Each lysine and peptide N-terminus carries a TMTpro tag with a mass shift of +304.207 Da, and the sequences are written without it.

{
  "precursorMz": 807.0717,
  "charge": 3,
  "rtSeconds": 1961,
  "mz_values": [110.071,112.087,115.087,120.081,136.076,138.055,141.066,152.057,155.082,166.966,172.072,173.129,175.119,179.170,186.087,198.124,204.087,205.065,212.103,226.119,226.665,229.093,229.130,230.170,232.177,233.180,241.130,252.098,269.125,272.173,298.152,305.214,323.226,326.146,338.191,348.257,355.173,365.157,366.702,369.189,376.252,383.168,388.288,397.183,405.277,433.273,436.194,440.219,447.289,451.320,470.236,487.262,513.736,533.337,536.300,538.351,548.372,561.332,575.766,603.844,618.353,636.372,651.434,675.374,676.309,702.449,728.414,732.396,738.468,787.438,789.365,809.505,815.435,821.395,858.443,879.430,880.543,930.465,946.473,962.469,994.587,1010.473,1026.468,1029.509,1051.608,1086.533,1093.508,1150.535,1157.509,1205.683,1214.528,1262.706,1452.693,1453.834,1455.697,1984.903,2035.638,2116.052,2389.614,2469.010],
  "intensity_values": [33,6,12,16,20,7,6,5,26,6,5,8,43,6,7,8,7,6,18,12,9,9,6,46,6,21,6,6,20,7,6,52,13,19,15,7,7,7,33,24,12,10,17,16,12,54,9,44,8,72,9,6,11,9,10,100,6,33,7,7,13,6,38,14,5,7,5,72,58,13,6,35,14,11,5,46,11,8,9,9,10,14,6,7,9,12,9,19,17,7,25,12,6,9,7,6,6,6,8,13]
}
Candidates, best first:
1. QQGGGM(ox)M(ox)MGPGGGGAASLSK, 70%
2. QQGGGM(ox)MM(ox)GPGGGGAASLSK, 30%
Organism: Homo sapiens
Annotation, taking the likeliest candidate: 155.082 -> int(GP) | 172.072 -> int(GGG) | 186.087 -> int(QG) | 205.065 -> int(GM(ox)) | 212.103 -> int(GPG) | 229.093 -> int(GGGG) | 269.125 -> int(GPGG) | 305.214 -> tag ion | 326.146 -> int(PGGGG) | 397.183 -> int(PGGGGA) | 405.277 -> a1 | 433.273 -> b1 | 451.320 -> y1 | 533.337 -> a2 | 538.351 -> y2 | 561.332 -> b2 | 618.353 -> b3 | 651.434 -> y3 | 675.374 -> b4 | 732.396 -> b5 | 738.468 -> y4 | 809.505 -> y5 | 815.435 -> b6-CH4SO | 879.430 -> b6 | 880.543 -> y6 | 962.469 -> b7-CH4SO | 994.587 -> y8 | 1026.468 -> b7 | 1051.608 -> y9 | 1093.508 -> b8-CH4SO | 1150.535 -> b9-CH4SO | 1157.509 -> b8 | 1205.683 -> y11 | 1214.528 -> b9 | 1262.706 -> y12

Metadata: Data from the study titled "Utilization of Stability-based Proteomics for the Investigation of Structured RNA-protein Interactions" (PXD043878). Taxon: Homo sapiens. The sample: strain: LNCaP; material: nuclear lysate. The digestion used trypsin. Fragmentation by HCD; spectra measured on Orbitrap Exploris 480.